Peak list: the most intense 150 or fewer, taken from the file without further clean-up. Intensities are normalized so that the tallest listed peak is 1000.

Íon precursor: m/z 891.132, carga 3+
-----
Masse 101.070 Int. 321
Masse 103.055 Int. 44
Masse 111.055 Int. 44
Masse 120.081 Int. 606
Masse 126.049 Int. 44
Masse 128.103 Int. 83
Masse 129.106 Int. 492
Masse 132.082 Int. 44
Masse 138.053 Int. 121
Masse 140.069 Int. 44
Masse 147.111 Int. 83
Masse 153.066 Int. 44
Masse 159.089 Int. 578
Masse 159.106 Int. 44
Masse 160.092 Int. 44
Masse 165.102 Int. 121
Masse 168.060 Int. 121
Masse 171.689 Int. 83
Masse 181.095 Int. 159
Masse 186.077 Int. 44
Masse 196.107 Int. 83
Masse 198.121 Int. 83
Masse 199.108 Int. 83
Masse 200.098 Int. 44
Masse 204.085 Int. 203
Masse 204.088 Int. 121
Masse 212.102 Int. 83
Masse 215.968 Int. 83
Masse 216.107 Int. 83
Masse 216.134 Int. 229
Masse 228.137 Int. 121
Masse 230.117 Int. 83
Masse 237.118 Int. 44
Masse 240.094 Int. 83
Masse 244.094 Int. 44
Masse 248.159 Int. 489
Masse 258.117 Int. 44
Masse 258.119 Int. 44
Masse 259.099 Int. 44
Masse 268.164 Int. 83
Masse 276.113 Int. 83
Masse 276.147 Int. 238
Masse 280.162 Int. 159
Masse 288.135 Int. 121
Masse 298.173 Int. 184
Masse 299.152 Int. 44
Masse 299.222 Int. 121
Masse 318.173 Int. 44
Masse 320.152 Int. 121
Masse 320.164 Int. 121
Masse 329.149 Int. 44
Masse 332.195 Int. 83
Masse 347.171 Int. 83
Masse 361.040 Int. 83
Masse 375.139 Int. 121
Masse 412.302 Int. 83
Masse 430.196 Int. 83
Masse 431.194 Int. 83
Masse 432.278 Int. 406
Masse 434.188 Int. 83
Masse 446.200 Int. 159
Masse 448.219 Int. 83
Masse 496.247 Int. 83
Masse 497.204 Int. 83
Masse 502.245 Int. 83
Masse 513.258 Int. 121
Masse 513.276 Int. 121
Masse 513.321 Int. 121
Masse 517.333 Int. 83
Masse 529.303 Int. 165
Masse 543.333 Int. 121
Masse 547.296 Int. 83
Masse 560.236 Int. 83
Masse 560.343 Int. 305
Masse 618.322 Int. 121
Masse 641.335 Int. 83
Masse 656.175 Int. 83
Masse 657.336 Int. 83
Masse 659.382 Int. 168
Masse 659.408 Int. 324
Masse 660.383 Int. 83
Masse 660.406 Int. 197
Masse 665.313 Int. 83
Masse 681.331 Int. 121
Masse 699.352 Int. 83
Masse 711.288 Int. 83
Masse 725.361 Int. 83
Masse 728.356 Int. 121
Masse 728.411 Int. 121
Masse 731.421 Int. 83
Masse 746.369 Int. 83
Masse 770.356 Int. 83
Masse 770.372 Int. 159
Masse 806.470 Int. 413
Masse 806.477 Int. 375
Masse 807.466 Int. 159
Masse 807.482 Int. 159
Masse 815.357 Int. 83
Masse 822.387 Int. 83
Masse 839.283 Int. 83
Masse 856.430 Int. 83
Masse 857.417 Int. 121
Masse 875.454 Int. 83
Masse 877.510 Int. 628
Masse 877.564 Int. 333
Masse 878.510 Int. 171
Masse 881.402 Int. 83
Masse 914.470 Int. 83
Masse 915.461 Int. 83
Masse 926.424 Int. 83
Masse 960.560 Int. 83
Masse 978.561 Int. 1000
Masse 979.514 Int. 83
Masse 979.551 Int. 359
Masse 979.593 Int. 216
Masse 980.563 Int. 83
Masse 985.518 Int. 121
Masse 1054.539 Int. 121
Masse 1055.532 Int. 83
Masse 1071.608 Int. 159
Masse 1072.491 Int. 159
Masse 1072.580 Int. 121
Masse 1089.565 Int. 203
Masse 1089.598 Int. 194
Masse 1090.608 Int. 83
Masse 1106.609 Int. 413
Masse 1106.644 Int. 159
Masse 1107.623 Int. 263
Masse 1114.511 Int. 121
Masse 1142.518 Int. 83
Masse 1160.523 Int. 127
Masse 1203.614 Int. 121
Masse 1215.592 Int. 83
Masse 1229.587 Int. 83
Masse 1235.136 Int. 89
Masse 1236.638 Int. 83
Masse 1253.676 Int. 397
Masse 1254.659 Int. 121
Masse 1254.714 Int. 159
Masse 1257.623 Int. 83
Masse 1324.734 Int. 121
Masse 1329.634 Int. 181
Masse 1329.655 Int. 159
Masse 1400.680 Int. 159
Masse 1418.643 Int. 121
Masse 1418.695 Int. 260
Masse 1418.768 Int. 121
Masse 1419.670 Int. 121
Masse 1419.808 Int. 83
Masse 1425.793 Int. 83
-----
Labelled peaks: 978.561 is y(9) | 877.510 is y(8) | 120.081 is Imm-F | 159.089 is Imm-W | 248.159 is y(2) | 1106.609 is y(10) | 432.278 is y(4) | 1253.676 is y(11) | 806.477 is y(7) | 979.551 is y(9) iso1 | 659.408 is y(6) | 101.070 is Imm-Q | 560.343 is y(5) | 1107.623 is y(10) iso1 | 1418.695 is b(14) | 216.134 is b(2) | 660.406 is y(6) iso1 | 1089.598 is y(10)-NH3 | 298.173 is int(PTV) | 1329.634 is b(13)-H2O | 878.510 is y(8) iso1 | 280.162 is int(PTV-H2O) | 446.200 is int(TWAS) | 807.482 is y(7) iso1 | 1400.680 is b(14)-H2O | 228.137 is int(VQ) | 288.135 is int(TW) | 320.164 is int(TAF) | 513.258 is int(PTVNT) | 513.321 is b(5) | 543.333 is y(5)-NH3 | 618.322 is y(11)-H2O 2+ | 728.411 is b(7) | 985.518 is b(9) | 1054.539 is b(10)-H2O | 1072.580 is b(10) | 1203.614 is b(23)-H2O 2+ | 1254.659 is b(24)-NH3 2+ | 1324.734 is y(12) | 147.111 is y(1) | 198.121 is b(2)-H2O | 199.108 is b(2)-NH3 | 212.102 is int(QT-H2O) | 230.117 is int(QT) | 347.171 is int(AFQ) | 448.219 is int(TAFQ) | 665.313 is b(13)-H2O 2+ | 699.352 is int(PTVNTW) | 914.470 is b(8) | 915.461 is b(8) iso1 | 960.560 is y(9)-H2O | 980.563 is y(9) iso2 | 1055.532 is b(10)-H2O iso1 | 1090.608 is y(10)-NH3 iso1 | 1142.518 is b(11)-NH3 | 1229.587 is b(12)-NH3 | 1236.638 is y(11)-NH3 | 1425.793 is y(13) | 160.092 is Imm-W iso1 | 258.119 is int(WA)
Candidates:
1. SKPTVNTWASSSTAFQTAFVQAITK (firm)
Formula: C120H187N31O38 | Theoretical neutral mass: 2670.3653 Da | Explained intensity: 55% | Backbone bonds with an ion: 18 of 24 | Residues whose order the peaks leave open: S1-K2, P3-V5, N6-T7, A22-I23

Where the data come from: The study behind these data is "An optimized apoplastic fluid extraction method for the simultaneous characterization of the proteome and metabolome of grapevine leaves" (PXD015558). Derived from Vitis vinifera. Digest: trypsin. Instrument: TripleTOF 6600.